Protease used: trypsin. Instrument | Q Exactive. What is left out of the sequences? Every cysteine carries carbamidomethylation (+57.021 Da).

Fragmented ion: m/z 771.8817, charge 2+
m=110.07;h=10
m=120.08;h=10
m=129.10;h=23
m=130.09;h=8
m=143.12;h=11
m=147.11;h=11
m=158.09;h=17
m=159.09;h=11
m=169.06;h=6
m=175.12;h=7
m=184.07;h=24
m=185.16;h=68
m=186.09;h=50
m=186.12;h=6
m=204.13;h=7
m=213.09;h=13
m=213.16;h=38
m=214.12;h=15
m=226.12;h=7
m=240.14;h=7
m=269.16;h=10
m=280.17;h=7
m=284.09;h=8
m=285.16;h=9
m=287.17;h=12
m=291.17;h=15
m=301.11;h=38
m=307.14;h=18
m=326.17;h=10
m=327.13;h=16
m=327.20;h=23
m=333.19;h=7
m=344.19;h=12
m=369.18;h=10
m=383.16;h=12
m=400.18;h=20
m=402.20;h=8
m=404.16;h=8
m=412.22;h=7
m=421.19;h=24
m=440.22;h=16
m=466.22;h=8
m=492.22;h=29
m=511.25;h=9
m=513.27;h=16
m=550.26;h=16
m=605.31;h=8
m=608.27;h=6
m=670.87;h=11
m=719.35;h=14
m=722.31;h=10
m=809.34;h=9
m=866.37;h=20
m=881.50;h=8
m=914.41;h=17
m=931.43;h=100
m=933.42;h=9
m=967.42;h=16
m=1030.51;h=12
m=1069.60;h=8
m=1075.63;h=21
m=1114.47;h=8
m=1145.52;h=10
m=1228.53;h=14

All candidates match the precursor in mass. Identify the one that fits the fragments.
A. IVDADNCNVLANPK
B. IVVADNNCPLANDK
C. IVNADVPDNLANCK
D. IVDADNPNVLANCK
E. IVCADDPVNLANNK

Option C: IVNADVPDNLANCK. Matched ions (b and y): 2 for A, 4 for B, 13 for C, 6 for D and 3 for E.

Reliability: confident
Fragment assignments: y(8)+ at 931.43, a(2)+ at 185.16, int NA at 186.09, b(2)+ at 213.16, int NAD at 301.11, y(4)+ at 492.22, y(3)+ at 421.19, y(1)-H2O+ at 129.10, b(3)+ at 327.20, int VNAD at 400.18, y(2)+ at 307.14, int NA-CO at 158.09, y(8)-NH3+ at 914.41, int PDN at 327.13, b(5)+ at 513.27, int PDNL at 440.22, int VN at 214.12, y(6)+ at 719.35, int PD at 213.09, y(9)+ at 1030.51, y(1)+ at 147.11, y(10)+ at 1145.52, int PDNLA at 511.25, int VNA at 285.16, y(1)-NH3+ at 130.09, y(8)++ at 466.22, y(5)+ at 605.31, y(3)-NH3+ at 404.16, int VN-CO at 186.12